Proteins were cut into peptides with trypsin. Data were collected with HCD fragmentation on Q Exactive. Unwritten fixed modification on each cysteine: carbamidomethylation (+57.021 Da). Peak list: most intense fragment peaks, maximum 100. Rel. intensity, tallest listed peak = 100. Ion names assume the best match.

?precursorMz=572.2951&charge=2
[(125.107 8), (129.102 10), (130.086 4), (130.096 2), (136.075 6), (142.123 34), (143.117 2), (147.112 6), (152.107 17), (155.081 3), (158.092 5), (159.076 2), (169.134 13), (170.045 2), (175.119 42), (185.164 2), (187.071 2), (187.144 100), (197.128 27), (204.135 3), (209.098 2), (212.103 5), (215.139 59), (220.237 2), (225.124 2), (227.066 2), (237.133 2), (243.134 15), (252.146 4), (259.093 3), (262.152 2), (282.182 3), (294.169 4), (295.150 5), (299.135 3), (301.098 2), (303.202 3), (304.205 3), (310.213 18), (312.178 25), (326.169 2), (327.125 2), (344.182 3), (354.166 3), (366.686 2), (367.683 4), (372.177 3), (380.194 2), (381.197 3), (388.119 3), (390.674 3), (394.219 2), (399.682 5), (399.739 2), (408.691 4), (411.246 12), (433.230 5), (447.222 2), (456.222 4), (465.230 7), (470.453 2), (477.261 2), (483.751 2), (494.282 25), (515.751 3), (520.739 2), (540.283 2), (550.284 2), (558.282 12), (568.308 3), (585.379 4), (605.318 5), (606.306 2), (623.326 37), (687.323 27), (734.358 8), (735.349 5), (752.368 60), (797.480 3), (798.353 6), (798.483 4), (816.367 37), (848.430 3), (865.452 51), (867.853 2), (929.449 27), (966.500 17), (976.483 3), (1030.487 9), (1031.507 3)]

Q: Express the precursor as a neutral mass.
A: 1142.576 Da, i.e. (m/z − 1.00728) × 2.

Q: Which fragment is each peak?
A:
y1 +R 175.119
y2 +H 312.178
y3 +V 411.246
y4 +M[Oxidation] 558.282
y5 +E 687.323
y6 +E 816.367
y6²⁺ 408.691
y7 +I 929.449
y7²⁺ 465.230
y8²⁺ +T 515.751
b2 +LT 215.139
y1-NH3 158.092
y2-H2O 294.169
y2-NH3 295.150
y3-NH3 394.219
y4-CH4SO 494.282
y5-CH4SO 623.326
y6-CH4SO 752.368
y6-H2O 798.353
y6-H2O²⁺ 399.682
y7-CH4SO 865.452
y7-CH4SO²⁺ 433.230
y7-H2O²⁺ 456.222
y8-CH4SO 966.500
y8-CH4SO²⁺ 483.751
b2-H2O 197.128
b3-H2O 310.213
a2 187.144
internal IE-H2O 225.124
internal VH 237.133
internal IE 243.134
internal EE 259.093
internal TIE-H2O 326.169
internal TIE 344.182
internal IEE-H2O 354.166
internal IEE 372.177

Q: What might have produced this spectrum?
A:
#1 LTIEEM[Oxidation]VHR (prob. 99%)

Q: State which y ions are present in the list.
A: y1, y2, y3, y4, y5, y6, y7 and y8.